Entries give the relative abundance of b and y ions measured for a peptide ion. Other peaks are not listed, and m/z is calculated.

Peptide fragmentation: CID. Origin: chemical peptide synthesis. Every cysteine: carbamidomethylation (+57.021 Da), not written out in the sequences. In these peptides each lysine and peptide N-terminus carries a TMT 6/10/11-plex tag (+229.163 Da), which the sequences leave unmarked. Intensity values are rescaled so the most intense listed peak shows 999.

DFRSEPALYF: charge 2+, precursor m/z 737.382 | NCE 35
329.150 (70) (y2), 345.197 (160) (b1), 432.724 (110) (b5^2), 481.251 (40) (b6^2), 492.266 (20) (b2)
516.769 (250) (b7^2), 565.287 (10) (y9^2), 573.311 (749) (b8^2), 610.324 (80) (y5), 648.367 (30) (b3)
654.843 (999) (b9^2), 864.441 (180) (b5), 982.499 (20) (y8), 1032.531 (80) (b7), 1129.568 (210) (y9)
1145.615 (220) (b8)

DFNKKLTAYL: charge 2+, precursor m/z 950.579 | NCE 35
345.197 (110) (b1), 492.266 (90) (b2), 606.308 (20) (b3), 647.929 (20) (y7^2), 660.916 (230) (b5^2)
704.950 (100) (y8^2), 717.458 (300) (b6^2), 767.982 (380) (b7^2), 778.484 (779) (y9^2), 803.500 (759) (b8^2)
885.032 (999) (b9^2), 937.592 (40) (y6), 963.566 (30) (b4), 1294.850 (40) (y7), 1408.893 (20) (y8)
1555.961 (70) (y9)

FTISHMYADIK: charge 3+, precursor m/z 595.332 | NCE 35
376.276 (505) (y1), 377.239 (180) (b1), 408.234 (977) (b5^2), 419.747 (22) (y5^2), 473.755 (954) (b6^2)
478.286 (45) (b2), 485.267 (45) (y6^2), 489.360 (449) (y2), 553.797 (157) (y7^2), 555.286 (977) (b7^2)
591.370 (11) (b3), 604.387 (337) (y3), 648.318 (730) (b9^2), 675.424 (561) (y4), 678.402 (202) (b4)
704.860 (202) (b10^2), 815.461 (999) (b5), 838.487 (505) (y5), 946.502 (11) (b6), 969.528 (90) (y6)

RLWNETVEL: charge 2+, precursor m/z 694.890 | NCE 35
386.271 (50) (b1), 400.242 (50) (b4^2), 464.764 (190) (b5^2), 499.355 (20) (b2), 515.288 (250) (b6^2)
564.822 (300) (b7^2), 629.343 (999) (b8^2), 685.435 (150) (b3), 799.478 (30) (b4), 928.520 (50) (b5)
1029.568 (80) (b6), 1128.636 (130) (b7), 1257.679 (20) (b8)

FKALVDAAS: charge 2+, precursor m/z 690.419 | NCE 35
377.239 (10) (b1), 459.812 (110) (b4^2), 509.347 (150) (b5^2), 566.860 (999) (b6^2), 602.379 (539) (b7^2)
637.897 (679) (b8^2), 646.341 (20) (y7), 734.497 (10) (b2), 918.618 (10) (b4), 1003.599 (10) (y8)
1017.686 (20) (b5)

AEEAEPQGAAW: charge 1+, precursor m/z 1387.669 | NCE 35
430.250 (50) (b2), 559.292 (190) (b3), 629.304 (110) (y6), 630.330 (210) (b4), 758.347 (30) (y7)
759.372 (999) (b5), 856.425 (40) (b6), 984.484 (170) (b7), 1041.505 (170) (b8), 1112.542 (529) (b9)
1183.579 (699) (b10)

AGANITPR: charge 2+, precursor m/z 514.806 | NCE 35
175.119 (190) (y1), 243.655 (40) (y4^2), 272.172 (270) (y2), 301.207 (200) (b1), 336.195 (20) (y6^2)
358.229 (100) (b2), 364.706 (10) (y7^2), 373.219 (70) (y3), 429.266 (130) (b3), 486.303 (240) (y4)
543.309 (380) (b4), 600.346 (140) (y5), 656.393 (450) (b5), 671.383 (80) (y6), 728.405 (420) (y7)
757.441 (999) (b6), 854.493 (150) (b7)

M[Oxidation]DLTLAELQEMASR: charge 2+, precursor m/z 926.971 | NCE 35
262.151 (10) (y2), 333.188 (20) (y3), 377.206 (80) (b1), 464.229 (320) (y4), 482.232 (10) (y8^2)
492.233 (350) (b2), 593.271 (110) (y5), 605.317 (140) (b3), 706.364 (120) (b4), 721.330 (170) (y6)
738.872 (50) (y13^2), 819.448 (210) (b5), 834.414 (759) (y7), 890.485 (160) (b6), 963.456 (310) (y8)
1019.528 (400) (b7), 1034.494 (539) (y9), 1132.612 (130) (b8), 1147.578 (400) (y10), 1248.625 (430) (y11)
1260.671 (100) (b9), 1361.709 (999) (y12), 1389.713 (160) (b10), 1476.736 (230) (y13), 1520.754 (40) (b11)
1591.791 (50) (b12), 1678.823 (50) (b13)

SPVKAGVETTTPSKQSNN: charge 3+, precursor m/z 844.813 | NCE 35
317.202 (90) (b1), 435.794 (100) (b4^2), 462.194 (10) (y4), 471.313 (80) (b5^2), 499.824 (210) (b6^2)
502.272 (90) (y7^2), 513.323 (30) (b3), 549.358 (220) (b7^2), 552.796 (30) (y8^2), 613.879 (470) (b8^2)
664.403 (300) (b9^2), 714.927 (539) (b10^2), 765.451 (999) (b11^2), 767.899 (10) (y12^2), 796.410 (10) (y13^2)
813.977 (20) (b12^2), 819.452 (40) (y5), 857.493 (30) (b13^2), 870.581 (40) (b4), 906.484 (50) (y6)
941.618 (50) (b5), 998.640 (30) (b6), 1003.537 (769) (y7), 1010.557 (30) (y15^2), 1036.122 (90) (b14^2)
1060.092 (20) (y16^2), 1097.708 (50) (b7), 1100.151 (150) (b15^2), 1104.585 (170) (y8), 1108.618 (330) (y17^2)
1143.667 (120) (b16^2), 1200.689 (10) (b17^2), 1205.632 (100) (y9), 1226.751 (70) (b8), 1306.680 (100) (y10)
1327.799 (30) (b9), 1428.846 (30) (b10), 1435.723 (50) (y11), 1529.894 (50) (b11), 1591.812 (10) (y13)
1662.850 (10) (y14)

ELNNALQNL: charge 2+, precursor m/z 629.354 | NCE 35
246.145 (254) (y2), 359.213 (32) (b1), 374.203 (238) (y3), 472.297 (79) (b2), 487.287 (270) (y4)
558.325 (143) (y5), 586.340 (222) (b3), 672.367 (48) (y6), 700.383 (127) (b4), 771.420 (571) (b5)
786.410 (32) (y7), 884.504 (999) (b6), 899.495 (32) (y8), 1012.562 (761) (b7), 1126.605 (16) (b8)